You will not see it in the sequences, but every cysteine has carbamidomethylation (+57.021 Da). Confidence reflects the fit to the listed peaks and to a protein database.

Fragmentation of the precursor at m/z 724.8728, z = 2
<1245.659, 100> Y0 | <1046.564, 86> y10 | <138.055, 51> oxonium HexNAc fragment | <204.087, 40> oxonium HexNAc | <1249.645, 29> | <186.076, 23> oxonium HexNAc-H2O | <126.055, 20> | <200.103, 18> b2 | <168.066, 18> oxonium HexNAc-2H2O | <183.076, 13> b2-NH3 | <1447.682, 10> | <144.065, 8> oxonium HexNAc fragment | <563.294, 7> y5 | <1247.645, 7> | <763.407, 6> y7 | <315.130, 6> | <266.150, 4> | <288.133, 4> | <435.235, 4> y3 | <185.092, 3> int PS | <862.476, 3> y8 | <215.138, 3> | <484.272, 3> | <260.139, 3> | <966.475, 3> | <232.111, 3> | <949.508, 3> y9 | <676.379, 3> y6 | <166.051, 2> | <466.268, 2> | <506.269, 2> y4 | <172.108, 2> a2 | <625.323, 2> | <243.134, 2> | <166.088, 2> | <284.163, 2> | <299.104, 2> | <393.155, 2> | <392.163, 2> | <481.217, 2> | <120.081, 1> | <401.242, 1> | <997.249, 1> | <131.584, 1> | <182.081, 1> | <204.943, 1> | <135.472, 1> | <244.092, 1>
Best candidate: AQPSVSLGAPYR + O-linked sugar of composition HexNAc1 (+203.079 Da) (site open) - 0.90

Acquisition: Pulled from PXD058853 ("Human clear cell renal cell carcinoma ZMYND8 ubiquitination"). Origin (species): Homo sapiens. Experimental condition: strain: HEK293T; material: cell lysate immunoprecipitate; genotype: overexpression of tagged ZMYND8, ubiquitin and SPOP. Peptides were produced with trypsin as the protease. Instrument = LTQ Orbitrap Elite. Fragment m/z values are singly charged equivalents where a charge could be assigned, and as recorded otherwise.